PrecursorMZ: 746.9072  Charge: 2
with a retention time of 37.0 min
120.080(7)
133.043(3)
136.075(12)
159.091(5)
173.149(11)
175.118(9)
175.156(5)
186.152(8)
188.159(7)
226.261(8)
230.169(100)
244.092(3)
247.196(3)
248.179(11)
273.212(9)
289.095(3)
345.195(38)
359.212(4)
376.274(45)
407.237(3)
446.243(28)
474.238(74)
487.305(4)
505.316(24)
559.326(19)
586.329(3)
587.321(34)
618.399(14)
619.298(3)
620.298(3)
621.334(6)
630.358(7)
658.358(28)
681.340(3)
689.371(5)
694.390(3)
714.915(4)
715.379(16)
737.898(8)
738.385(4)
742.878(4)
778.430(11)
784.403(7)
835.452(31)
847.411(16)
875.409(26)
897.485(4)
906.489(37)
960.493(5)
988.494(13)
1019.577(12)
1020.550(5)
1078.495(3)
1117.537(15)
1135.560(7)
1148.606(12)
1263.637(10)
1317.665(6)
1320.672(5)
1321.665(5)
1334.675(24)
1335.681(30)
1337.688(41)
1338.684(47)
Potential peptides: {"[TMT6plex]-DEIAGC[Carbamidomethyl]IEK[TMT6plex]": "confident, 99%"}
Mods: a TMT 6/10/11-plex tag on the N-terminus, carbamidomethylation on C6 and a TMT 6/10/11-plex tag on K9; Elemental formula: C58[13C]8H111N13[15N]2O21S; Monoisotopic mass: 1491.8009 Da; Bonds covered: 8 of 8; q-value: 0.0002; Order taken from the database: none
Peak identities:
120.080(7) ?
133.043(3) imm(C(cam))
136.075(12) ?
159.091(5) ?
173.149(11) ?
175.118(9) ?
175.156(5) ?
186.152(8) ?
188.159(7) ?
226.261(8) ?
230.169(100) cleaved tag
244.092(3) ?
247.196(3) ?
248.179(11) ?
273.212(9) ?
289.095(3) AGC[Carbamidomethyl] internal
345.195(38) b(1)
359.212(4) ?
376.274(45) y(1)
407.237(3) ?
446.243(28) a(2)
474.238(74) b(2)
487.305(4) y(2)-H2O
505.316(24) y(2)
559.326(19) a(3)
586.329(3) ?
587.321(34) b(3)
618.399(14) y(3)
619.298(3) ?
620.298(3) ?
621.334(6) ?
630.358(7) ?
658.358(28) b(4)
681.340(3) ?
689.371(5) ?
694.390(3) ?
714.915(4) ?
715.379(16) b(5)
737.898(8) precursor-H2O^2
738.385(4) precursor-NH3^2
742.878(4) ?
778.430(11) y(4)
784.403(7) ?
835.452(31) y(5)
847.411(16) a(6)
875.409(26) b(6)
897.485(4) ?
906.489(37) y(6)
960.493(5) a(7)
988.494(13) b(7)
1019.577(12) y(7)
1020.550(5) ?
1078.495(3) ?
1117.537(15) b(8)
1135.560(7) ?
1148.606(12) y(8)
1263.637(10) ?
1317.665(6) ?
1320.672(5) ?
1321.665(5) ?
1334.675(24) ?
1335.681(30) ?
1337.688(41) ?
1338.684(47) ?

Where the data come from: The origin of the sample is Homo sapiens. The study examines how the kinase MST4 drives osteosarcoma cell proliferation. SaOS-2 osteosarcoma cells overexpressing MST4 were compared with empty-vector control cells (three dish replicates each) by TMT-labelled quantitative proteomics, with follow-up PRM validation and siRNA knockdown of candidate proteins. Digest: trypsin. Fragmentation by HCD; spectra measured on Orbitrap Fusion.